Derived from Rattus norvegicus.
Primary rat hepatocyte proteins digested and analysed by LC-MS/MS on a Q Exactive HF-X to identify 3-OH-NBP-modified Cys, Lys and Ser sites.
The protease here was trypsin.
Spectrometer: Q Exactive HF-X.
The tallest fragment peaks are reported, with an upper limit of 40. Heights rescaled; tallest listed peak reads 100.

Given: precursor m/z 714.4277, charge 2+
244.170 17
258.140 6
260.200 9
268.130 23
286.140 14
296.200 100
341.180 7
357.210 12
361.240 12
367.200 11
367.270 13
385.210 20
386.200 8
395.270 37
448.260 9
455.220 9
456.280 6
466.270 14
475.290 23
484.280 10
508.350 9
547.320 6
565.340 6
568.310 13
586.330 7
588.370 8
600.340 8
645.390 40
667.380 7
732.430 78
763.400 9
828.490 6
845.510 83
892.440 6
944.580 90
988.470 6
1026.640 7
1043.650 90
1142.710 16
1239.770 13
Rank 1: STPVVVLSGLNTIK
Estimated confidence: secure
Modified residues: none | Formula: C64H114N16O20 | Neutral mass: 1426.841 Da
Identified fragments:
258.140  a(3)
260.200  y(2)
268.130  b(3)-H2O
286.140  b(3)
296.200  int. PVV
361.240  y(3)
367.200  b(4)-H2O
385.210  b(4)
456.280  a(5)
466.270  b(5)-H2O
475.290  y(4)
484.280  b(5)
508.350  int. PVVVL
565.340  b(6)-H2O
588.370  y(5)
645.390  y(6)
732.430  y(7)
828.490  y(8)-NH3
845.510  y(8)
944.580  y(9)
1043.650  y(10)
1142.710  y(11)
1239.770  y(12)